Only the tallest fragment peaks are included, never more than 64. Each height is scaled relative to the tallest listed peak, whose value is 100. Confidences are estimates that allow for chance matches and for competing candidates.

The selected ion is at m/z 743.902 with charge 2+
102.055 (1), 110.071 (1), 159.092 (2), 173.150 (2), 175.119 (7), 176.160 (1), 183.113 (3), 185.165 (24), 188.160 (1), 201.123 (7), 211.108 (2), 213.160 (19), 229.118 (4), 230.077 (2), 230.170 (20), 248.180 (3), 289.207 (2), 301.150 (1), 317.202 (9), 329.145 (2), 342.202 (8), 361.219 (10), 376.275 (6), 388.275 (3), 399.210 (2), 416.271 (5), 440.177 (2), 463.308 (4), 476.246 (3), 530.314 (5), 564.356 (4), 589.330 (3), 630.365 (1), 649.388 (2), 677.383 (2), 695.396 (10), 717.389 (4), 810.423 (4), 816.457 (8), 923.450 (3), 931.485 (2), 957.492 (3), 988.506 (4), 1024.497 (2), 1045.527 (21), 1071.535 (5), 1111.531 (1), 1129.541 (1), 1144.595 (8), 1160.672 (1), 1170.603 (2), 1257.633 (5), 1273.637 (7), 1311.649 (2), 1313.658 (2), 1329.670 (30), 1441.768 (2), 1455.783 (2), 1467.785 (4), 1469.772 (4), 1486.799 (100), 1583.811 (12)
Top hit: [+229.1629]-SVNFDMTSK[+229.1629]
Reliability: 99%
Next best: -
Mods: a TMT 6/10/11-plex tag on the N-terminus and a TMT 6/10/11-plex tag on K9
Intensity explained: 45%
Bonds covered: 8 of 8
Protein match: Programmed cell death 6-interacting protein (PDCD6IP, Q8WUM4)
Order taken from the database: none
Fragment assignments:
102.055 (1) "?", 110.071 (1) "?", 159.092 (2) "?", 173.150 (2) "?", 175.119 (7) "?", 176.160 (1) "?", 183.113 (3) "?", 185.165 (24) "?", 188.160 (1) "?", 201.123 (7) "?", 211.108 (2) "?", 213.160 (19) "?", 229.118 (4) "?", 230.077 (2) "?", 230.170 (20) "whole tag", 248.180 (3) "?", 289.207 (2) "a(1)", 301.150 (1) "?", 317.202 (9) "b(1)", 329.145 (2) "?", 342.202 (8) "?", 361.219 (10) "?", 376.275 (6) "y(1)", 388.275 (3) "a(2)", 399.210 (2) "?", 416.271 (5) "b(2)", 440.177 (2) "?", 463.308 (4) "y(2)", 476.246 (3) "?", 530.314 (5) "b(3)", 564.356 (4) "y(3)", 589.330 (3) "?", 630.365 (1) "?", 649.388 (2) "a(4)", 677.383 (2) "b(4)", 695.396 (10) "y(4)", 717.389 (4) "?", 810.423 (4) "y(5)", 816.457 (8) "?", 923.450 (3) "b(6)", 931.485 (2) "?", 957.492 (3) "y(6)", 988.506 (4) "?", 1024.497 (2) "b(7)", 1045.527 (21) "?", 1071.535 (5) "y(7)", 1111.531 (1) "b(8)", 1129.541 (1) "?", 1144.595 (8) "?", 1160.672 (1) "?", 1170.603 (2) "y(8)", 1257.633 (5) "?", 1273.637 (7) "?", 1311.649 (2) "?", 1313.658 (2) "?", 1329.670 (30) "?", 1441.768 (2) "?", 1455.783 (2) "?", 1467.785 (4) "?", 1469.772 (4) "?", 1486.799 (100) "parent", 1583.811 (12) "?"

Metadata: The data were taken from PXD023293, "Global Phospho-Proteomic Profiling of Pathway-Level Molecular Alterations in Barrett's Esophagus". The origin of the sample is Homo sapiens. Experimental condition: material: esophageal biopsy; multiplexed: Barrett's esophagus, paired adjacent normal and non-Barrett's control biopsies. Cleavage enzyme: trypsin. What were the spectra measured on? Q Exactive HF-X. Processing: isotope clusters collapsed and converted to charge 1; other peaks left as measured.